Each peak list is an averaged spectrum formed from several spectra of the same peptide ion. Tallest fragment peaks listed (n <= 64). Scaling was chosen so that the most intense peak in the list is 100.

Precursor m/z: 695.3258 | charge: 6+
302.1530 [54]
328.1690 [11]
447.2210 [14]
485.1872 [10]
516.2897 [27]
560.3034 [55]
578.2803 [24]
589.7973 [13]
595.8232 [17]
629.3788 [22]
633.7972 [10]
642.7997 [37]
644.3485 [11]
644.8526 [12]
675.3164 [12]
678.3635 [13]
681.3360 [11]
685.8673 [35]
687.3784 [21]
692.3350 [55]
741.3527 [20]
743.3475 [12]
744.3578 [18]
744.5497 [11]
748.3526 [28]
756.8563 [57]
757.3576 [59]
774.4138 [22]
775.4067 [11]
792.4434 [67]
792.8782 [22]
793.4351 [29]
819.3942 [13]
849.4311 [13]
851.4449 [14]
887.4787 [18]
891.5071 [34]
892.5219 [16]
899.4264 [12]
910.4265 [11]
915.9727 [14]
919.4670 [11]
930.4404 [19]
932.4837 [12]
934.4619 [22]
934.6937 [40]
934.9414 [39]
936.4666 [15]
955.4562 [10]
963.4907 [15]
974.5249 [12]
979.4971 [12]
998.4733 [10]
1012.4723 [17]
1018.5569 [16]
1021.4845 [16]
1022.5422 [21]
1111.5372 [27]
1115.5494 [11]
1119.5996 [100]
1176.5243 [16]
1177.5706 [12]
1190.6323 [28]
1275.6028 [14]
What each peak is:
447.2210,y4
578.2803,y10(2+)
642.7997,y11(2+) +E
692.3350,y12(2+) +V
756.8563,y13(2+) +E
998.4733,y18(2+)
1111.5372,y20(2+) +PE
741.3527,y20(3+)
302.1530,b3 +MAV
633.7972,y11-18(2+)
328.1690,VMP internal
485.1872,PEEE internal
757.3576,y13(2+)+i
Best match: MAVMPEEELWKTFDTHPEGLNQAEVESAREQHGENK (0.90)
Mods: none
Monoisotopic mass: 4165.9110 Da
Backbone bonds with an ion: 8 of 35
Species: Escherichia coli
Order not fixed by the main ion series: M1-V3, M4-H16, P17-E18, G19-A23, S27-H32, G33-K36

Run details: The sample under study is from Escherichia coli. Fragmentation | HCD.